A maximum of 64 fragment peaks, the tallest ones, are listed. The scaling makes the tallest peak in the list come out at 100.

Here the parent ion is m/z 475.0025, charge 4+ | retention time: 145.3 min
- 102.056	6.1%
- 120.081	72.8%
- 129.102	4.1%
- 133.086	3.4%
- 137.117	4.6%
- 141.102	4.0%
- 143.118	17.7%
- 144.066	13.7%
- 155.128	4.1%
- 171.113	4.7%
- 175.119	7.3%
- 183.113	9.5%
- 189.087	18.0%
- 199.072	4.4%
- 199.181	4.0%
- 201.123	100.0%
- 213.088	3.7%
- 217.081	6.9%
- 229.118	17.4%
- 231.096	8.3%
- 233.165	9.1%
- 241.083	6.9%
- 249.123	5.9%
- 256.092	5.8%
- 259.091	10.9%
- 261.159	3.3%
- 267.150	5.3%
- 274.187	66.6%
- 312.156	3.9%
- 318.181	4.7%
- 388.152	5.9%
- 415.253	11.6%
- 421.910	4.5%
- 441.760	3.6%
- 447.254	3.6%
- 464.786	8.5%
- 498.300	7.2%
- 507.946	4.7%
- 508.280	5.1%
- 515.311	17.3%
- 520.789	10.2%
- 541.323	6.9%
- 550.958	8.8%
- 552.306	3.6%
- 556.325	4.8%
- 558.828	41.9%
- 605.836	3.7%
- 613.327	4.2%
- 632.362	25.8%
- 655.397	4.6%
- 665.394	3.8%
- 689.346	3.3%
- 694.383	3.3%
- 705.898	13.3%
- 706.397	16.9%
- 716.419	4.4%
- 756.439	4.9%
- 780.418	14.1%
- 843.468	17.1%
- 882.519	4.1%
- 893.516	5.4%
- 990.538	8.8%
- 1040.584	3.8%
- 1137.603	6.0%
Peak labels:
y1 +R	175.119
y2 +V	274.187
y7²⁺	415.253
y8²⁺ +V	464.786
y9²⁺ +T	515.311
y10²⁺ +S	558.828
y11²⁺ +F	632.362
y11³⁺	421.910
y12²⁺ +F	705.898
b2 +DL	229.118
a2	201.123
int(ST)	189.087
int(EE-CO)	231.096
int(EE-H2O)	241.083
int(EE)	259.091
Imm-E	102.056
Imm-F	120.081
y12²⁺ 13C	706.397
Peptide call: DLEEFFSTVGKVRDVR
Reliability: 0.99
Bonds covered: 9 of 15
Source protein: RNA-binding protein 39 (RBM39, Q14498)
Protein positions: 168-183
Neutral mass: 1895.981 Da
Residues the ladder does not order: D1-L2, G10-D14

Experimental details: Material from Homo sapiens was analysed. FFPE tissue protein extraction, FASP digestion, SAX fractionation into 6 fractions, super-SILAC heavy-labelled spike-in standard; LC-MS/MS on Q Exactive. Recorded for this sample: material: prostate tissue, FFPE radical prostatectomy; extract: whole cell protein extract, FASP digest; method: super-SILAC spike-in, SAX fractionation, Q Exactive. Protein cleavage by trypsin. MS2 fragmentation method: HCD.